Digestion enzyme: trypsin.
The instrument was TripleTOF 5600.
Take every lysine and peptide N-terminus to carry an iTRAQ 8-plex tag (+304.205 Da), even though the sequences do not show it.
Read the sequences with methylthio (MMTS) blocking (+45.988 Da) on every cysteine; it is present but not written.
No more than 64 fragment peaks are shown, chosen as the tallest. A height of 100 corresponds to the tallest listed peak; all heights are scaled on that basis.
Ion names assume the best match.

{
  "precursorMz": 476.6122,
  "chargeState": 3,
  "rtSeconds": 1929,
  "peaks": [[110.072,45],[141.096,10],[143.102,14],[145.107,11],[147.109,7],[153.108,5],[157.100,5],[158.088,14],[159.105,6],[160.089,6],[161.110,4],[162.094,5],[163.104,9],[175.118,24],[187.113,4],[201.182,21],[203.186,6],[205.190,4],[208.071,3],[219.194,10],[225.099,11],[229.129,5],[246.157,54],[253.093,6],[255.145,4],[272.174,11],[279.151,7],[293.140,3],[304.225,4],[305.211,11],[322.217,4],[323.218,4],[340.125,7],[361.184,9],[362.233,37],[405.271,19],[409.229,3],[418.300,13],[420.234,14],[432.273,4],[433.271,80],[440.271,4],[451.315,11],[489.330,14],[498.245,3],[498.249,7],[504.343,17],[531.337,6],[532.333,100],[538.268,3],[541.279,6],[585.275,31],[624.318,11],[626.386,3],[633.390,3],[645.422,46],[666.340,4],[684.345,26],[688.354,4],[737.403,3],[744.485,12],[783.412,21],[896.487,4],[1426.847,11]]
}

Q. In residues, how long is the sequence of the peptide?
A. Residue count: 11.

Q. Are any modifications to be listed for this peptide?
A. No reportable modification.

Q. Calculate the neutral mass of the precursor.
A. Computed: 1426.815 Da. Method: (m/z − 1.00728) × 3.

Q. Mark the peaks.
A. b3 = 532.333, b2 = 433.271, y2 = 246.157, b4 = 645.422, Imm-H = 110.072, b1 = 362.233, y5 = 585.275, y6 = 684.345, y1 = 175.118, y7 = 783.412, a2 = 405.271, a3 = 504.343, b5 = 744.485, internal SH = 225.099, tag ion = 305.211, y3 = 361.184, internal SHD = 340.125, internal HD = 253.093, y2-NH3 = 229.129, y8 = 896.487, y6-H2O = 666.340, y5(2+) = 293.140, y4 = 498.245

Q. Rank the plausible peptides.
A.
#1 GAVIVVSHDAR (0.99)

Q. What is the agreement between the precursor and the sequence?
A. The calculated value is m/z 476.6139, and the resulting error is -3.6 ppm.